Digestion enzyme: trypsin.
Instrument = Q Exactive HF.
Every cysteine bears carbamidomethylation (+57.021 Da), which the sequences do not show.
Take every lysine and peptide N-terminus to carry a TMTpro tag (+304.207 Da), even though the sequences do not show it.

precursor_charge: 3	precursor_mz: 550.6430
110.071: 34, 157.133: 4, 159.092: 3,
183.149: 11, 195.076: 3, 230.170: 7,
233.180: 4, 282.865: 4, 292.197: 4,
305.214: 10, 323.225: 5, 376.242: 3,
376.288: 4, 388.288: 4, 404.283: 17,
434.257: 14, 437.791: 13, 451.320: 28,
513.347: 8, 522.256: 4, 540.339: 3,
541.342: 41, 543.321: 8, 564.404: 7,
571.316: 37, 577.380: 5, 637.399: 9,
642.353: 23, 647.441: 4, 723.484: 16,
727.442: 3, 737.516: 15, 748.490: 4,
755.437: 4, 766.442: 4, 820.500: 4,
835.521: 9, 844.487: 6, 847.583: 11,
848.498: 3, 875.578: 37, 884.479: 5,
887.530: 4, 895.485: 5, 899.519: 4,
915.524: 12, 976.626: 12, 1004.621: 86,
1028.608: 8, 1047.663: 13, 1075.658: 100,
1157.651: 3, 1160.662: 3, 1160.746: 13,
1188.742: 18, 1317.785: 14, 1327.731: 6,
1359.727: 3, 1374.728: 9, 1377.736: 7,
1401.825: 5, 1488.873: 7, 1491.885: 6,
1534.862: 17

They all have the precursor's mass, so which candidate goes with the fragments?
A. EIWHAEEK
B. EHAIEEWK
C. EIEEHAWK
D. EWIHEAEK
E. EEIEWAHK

Option B. b and y ions matched: 2 for A, 9 for B, 3 for C, 2 for D and 2 for E.

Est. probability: 99%
Peaks accounted for: imm(H) 110.07; imm(W) 159.09; intact tag 305.21; b1 434.26; y1 451.32; a2 543.32; b2 571.32; y2 637.40; b3 642.35; a4 727.44; b4 755.44; y3 766.44; b5 884.48; y4 895.49